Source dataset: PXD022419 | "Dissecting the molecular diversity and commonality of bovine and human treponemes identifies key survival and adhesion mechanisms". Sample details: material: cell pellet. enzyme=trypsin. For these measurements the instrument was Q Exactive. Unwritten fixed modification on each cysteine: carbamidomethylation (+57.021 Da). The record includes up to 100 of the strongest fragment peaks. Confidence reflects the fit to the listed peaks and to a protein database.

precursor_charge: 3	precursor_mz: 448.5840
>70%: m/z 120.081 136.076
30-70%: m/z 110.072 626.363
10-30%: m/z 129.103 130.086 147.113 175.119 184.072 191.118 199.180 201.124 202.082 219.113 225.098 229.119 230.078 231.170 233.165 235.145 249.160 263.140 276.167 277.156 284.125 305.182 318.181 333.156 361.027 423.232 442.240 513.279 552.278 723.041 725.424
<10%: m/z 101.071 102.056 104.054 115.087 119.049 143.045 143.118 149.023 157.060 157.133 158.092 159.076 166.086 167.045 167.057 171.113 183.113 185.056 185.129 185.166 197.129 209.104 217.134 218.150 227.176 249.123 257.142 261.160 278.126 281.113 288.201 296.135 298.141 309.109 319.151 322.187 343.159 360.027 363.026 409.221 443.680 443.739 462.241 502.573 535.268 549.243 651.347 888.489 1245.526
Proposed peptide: NDILYVLAHSAK
P(correct): 99%
Formula: C61H98N16O18 | Calculated mass: 1342.7245 Da | Intensity explained: 38% | Cleavages seen: 10 of 11 | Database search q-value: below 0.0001 | Protein: RCK C-terminal domain-containing protein (HMPREF9195_00553, A0AA87NVX6) | Residues: 455-466 | Observed mass: 1342.730 Da | Order not shown by the fragments: N1-D2
Assignments: {"y1": 147.113, "y2": 218.150, "y3": 305.182, "y4": 442.240, "y5": 513.279, "y5^2": 257.142, "y6": 626.363, "y7": 725.424, "y8": 888.489, "b2": 230.078, "b3": 343.159, "y1-18": 129.103, "y1-17": 130.086, "y2-17": 201.124, "a2": 202.082, "int(AHS-18)": 278.126, "int(AHS)": 296.135, "int(LAH)": 322.187, "int(LAHS)": 409.221, "immonium H": 110.072, "immonium Y": 136.076}